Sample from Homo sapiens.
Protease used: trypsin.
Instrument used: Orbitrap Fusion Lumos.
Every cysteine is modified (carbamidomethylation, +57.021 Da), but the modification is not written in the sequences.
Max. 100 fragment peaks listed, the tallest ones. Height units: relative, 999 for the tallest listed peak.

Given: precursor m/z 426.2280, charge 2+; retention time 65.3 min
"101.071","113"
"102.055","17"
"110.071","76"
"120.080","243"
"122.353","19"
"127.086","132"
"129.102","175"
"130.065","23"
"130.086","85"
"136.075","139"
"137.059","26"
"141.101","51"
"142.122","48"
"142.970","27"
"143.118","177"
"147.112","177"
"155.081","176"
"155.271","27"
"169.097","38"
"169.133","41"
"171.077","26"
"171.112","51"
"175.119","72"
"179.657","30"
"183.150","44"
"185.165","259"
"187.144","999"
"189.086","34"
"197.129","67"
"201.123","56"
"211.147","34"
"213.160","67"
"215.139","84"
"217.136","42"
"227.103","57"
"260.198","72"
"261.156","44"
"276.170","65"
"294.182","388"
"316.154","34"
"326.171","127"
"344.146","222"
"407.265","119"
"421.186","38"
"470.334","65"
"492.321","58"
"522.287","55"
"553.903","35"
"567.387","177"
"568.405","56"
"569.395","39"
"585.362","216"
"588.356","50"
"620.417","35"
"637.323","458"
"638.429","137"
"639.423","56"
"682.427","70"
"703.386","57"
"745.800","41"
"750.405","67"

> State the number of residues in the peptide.
Peptide length = 7 residues.

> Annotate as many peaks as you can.
187.144: a2; 637.323: y5; 294.182: y2; 120.080: imm F; 344.146: internal-IDD; 147.112: y1; 129.102: y1-H2O; 407.265: y3; 130.086: y1-NH3; 215.139: b2; 197.129: b2-H2O; 750.405: y6; 276.170: y2-H2O; 522.287: y4

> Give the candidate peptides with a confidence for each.
TIDDIFK
Confidence: very strong

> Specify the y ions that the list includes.
y1, y2, y3, y4, y5 and y6.